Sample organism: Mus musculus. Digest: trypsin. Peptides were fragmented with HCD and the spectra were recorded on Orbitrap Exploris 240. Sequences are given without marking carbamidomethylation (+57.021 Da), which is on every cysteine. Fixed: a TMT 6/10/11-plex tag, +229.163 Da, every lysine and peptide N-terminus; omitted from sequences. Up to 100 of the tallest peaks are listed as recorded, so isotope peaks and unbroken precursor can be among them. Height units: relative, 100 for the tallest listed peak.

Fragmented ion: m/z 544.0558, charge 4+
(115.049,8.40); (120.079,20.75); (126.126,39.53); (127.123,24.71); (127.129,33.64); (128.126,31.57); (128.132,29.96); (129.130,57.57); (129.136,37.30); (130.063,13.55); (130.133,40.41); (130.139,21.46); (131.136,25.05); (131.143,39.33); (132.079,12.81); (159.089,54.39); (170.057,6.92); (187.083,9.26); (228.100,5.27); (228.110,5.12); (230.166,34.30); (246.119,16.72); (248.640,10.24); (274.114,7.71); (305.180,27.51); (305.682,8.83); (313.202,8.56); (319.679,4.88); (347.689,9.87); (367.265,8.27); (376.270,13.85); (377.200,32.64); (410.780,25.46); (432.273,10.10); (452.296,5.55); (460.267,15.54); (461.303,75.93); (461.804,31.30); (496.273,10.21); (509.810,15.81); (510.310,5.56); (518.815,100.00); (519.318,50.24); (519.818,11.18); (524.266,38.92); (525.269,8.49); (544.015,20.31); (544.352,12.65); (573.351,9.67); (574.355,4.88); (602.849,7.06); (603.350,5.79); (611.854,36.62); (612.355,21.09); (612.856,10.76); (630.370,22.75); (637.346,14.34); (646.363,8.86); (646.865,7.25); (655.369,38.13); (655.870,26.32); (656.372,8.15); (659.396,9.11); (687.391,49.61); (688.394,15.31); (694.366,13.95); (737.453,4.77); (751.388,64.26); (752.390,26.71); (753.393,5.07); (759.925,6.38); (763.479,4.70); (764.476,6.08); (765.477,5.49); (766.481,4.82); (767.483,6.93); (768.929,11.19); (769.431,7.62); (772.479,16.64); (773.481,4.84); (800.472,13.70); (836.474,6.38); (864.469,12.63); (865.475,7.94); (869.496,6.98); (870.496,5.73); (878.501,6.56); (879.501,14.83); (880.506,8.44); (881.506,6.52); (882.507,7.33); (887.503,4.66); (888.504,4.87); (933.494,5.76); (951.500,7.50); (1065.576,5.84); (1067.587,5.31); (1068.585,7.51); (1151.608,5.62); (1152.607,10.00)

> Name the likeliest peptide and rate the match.
M[Oxidation]FIGGLSWDTSKK
Est. probability: 99%
Other candidates: -

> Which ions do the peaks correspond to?
- 115.05: int. GG
- 120.08: F immonium
- 126.13: tag reporter
- 127.12: tag reporter
- 127.13: tag reporter
- 128.13: tag reporter
- 128.13: tag reporter
- 129.13: tag reporter
- 129.14: tag reporter
- 130.13: tag reporter
- 130.14: tag reporter
- 131.14: tag reporter
- 131.14: tag reporter
- 159.09: W immonium
- 230.17: tag ion
- 246.12: int. SW-CO
- 274.11: int. SW
- 367.27: y2++
- 376.27: y1
- 377.20: b1
- 410.78: y3++
- 452.30: y4-H2O++
- 460.27: b2-CH4SO
- 461.30: y4++
- 461.80: y4++ isotope
- 496.27: a2
- 509.81: y5-H2O++
- 510.31: y5-H2O++ isotope
- 518.82: y5++
- 519.32: y5++ isotope
- 519.82: y5++ 2nd isotope
- 524.27: b2
- 525.27: b2 isotope
- 573.35: b3-CH4SO
- 574.36: b3-CH4SO isotope
- 602.85: y6-H2O++
- 603.35: y6-H2O++ isotope
- 611.85: y6++
- 612.36: y6++ isotope
- 612.86: y6++ 2nd isotope
- 630.37: b4-CH4SO
- 637.35: b3
- 646.36: y7-H2O++
- 646.87: y7-H2O++ isotope
- 655.37: y7++
- 655.87: y7++ isotope
- 656.37: y7++ 2nd isotope
- 687.39: b5-CH4SO
- 688.39: b5-CH4SO isotope
- 694.37: b4
- 751.39: b5
- 752.39: b5 isotope
- 753.39: b5 2nd isotope
- 759.93: y10-H2O++
- 768.93: y10++
- 769.43: y10++ isotope
- 800.47: b6-CH4SO
- 836.47: a6
- 864.47: b6
- 865.48: b6 isotope
- 887.50: b7-CH4SO
- 888.50: b7-CH4SO isotope
- 933.49: b7-H2O
- 951.50: b7

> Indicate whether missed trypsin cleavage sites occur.
1, namely after K12.

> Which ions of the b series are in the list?
b1, b2, b3, b4, b5, b6 and b7.